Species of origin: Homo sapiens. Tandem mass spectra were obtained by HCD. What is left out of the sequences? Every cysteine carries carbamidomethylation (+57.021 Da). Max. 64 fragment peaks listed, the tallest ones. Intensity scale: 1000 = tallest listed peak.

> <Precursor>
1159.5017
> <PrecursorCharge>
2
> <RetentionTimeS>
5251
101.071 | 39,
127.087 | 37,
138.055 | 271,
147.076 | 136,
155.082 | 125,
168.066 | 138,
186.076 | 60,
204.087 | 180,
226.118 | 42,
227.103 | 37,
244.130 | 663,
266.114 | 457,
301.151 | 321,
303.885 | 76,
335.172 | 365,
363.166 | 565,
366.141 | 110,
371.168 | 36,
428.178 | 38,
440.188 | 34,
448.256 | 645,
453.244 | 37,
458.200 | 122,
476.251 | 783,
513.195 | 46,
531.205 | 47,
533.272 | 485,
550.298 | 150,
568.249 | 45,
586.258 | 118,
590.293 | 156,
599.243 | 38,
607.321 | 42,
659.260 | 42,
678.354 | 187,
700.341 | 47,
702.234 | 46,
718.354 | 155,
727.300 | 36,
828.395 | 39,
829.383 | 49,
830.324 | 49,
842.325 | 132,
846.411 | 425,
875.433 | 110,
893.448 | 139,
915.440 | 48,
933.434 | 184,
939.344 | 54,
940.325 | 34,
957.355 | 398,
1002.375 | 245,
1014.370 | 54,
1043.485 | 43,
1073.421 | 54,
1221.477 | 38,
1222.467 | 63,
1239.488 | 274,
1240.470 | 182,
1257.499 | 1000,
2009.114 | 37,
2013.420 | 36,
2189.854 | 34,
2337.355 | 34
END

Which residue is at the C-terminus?
Q, that is, glutamine.

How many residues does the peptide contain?
24 residues in total.

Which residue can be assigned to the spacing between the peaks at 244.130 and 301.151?
A difference of 57.021 is observed; it matches glycine (G), residue mass 57.021.

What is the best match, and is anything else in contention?
(-17.03)-QGPPLGGQQSQPSAGDGNQDDGPQ
Probability correct: 99%

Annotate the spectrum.
- 1257.499: y13
- 476.251: b5
- 244.130: y2
- 448.256: a5
- 363.166: b4
- 533.272: b6
- 266.114: b3
- 846.411: b9
- 335.172: a4
- 301.151: y3
- 1239.488: y13-18
- 1002.375: y10
- 933.434: b10
- 1240.470: y13-17
- 590.293: b7
- 718.354: b8
- 550.298: internal PPLGGQ
- 147.076: y1
- 155.082: internal GP
- 1073.421: y11
- 829.383: b9-17
- 830.324: y8
- 915.440: b10-18
- 700.341: b8-18
- 531.205: y5
- 513.195: y5-18
- 1043.485: b11-18
- 226.118: y2-18
- 659.260: y6
- 101.071: imm(Q)
- 828.395: b9-18
- 428.178: internal PSAGD
- 227.103: y2-17
- 127.087: internal GP-28
- 453.244: internal PLGGQ
- 371.168: internal GGQQ

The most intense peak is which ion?
m/z 1257.499 is y13: the last 13 residues (PSAGDGNQDDGPQ), charge 1+.

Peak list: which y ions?
y1, y2, y3, y5, y6, y8, y10, y11 and y13.